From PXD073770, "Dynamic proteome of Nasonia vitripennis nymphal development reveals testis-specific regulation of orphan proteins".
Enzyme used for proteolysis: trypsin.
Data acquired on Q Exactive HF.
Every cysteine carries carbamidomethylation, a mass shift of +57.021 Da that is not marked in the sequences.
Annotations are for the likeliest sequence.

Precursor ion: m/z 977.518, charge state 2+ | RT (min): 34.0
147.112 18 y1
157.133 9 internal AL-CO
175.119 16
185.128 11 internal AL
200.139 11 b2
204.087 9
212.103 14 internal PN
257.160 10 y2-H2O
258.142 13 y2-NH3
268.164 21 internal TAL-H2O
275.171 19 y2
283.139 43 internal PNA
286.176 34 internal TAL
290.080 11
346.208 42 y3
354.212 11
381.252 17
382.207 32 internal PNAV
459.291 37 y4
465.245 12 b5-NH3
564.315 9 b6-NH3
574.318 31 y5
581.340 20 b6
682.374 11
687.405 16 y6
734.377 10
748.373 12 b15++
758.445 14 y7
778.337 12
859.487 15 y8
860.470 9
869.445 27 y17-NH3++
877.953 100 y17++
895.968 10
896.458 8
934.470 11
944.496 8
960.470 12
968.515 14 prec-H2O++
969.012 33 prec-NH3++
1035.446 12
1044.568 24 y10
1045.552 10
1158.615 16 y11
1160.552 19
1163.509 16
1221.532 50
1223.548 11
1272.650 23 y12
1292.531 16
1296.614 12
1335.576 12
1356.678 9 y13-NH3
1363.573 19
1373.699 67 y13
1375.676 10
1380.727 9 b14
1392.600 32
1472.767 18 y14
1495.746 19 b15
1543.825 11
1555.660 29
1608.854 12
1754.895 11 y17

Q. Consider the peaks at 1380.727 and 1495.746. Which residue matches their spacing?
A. The gap is 115.019, which matches aspartate (D), residue mass 115.027.

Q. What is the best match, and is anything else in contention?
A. AKPNAVTNNGQTALDIAQK 0.99